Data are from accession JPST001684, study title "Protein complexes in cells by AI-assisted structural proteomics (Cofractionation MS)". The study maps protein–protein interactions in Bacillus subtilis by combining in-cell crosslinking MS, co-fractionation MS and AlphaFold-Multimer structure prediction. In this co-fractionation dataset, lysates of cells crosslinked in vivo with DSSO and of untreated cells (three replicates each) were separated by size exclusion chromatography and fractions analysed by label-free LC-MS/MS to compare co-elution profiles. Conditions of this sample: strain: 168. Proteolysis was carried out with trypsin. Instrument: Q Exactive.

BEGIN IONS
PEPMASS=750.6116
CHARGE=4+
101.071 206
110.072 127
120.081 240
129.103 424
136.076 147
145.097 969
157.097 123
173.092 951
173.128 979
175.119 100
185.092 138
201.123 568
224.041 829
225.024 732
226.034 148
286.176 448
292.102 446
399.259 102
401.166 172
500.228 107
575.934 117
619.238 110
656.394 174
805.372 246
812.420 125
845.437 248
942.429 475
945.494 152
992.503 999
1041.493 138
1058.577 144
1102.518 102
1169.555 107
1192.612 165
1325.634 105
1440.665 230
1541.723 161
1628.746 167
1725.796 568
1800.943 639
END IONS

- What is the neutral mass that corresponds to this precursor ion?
  The value is 2998.417 Da, the product of (m/z − 1.00728) and 4.

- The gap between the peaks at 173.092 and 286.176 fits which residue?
  Gap of 113.084 observed, consistent with residue mass 113.084 for leucine or isoleucine (L/I).

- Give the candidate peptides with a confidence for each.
  * TALLKEPYQDDPSTN[Deamidated]GVQVHDDETLGR (confidence 95%)

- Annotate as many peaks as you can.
  m/z 101.071: imm Q
m/z 110.072: imm H
m/z 129.103: int. GV-CO
m/z 136.076: imm Y
m/z 145.097: a2
m/z 157.097: int. GV
m/z 173.092: b2
m/z 175.119: y1
m/z 185.092: int. PS
m/z 286.176: b3
m/z 399.259: b4
m/z 401.166: int. DPST
m/z 575.934: y16^3
m/z 619.238: int. PYQDD
m/z 656.394: b6
m/z 805.372: y7
m/z 942.429: y8
m/z 1041.493: y9
m/z 1169.555: y10
m/z 1325.634: y12
m/z 1440.665: y13
m/z 1541.723: y14
m/z 1628.746: y15
m/z 1725.796: y16

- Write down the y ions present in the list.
  y1, y7, y8, y9, y10, y12, y13, y14, y15 and y16.

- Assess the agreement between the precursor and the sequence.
  Calculated m/z 750.6112 implies an error of +0.6 ppm.

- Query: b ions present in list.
  b2, b3, b4 and b6.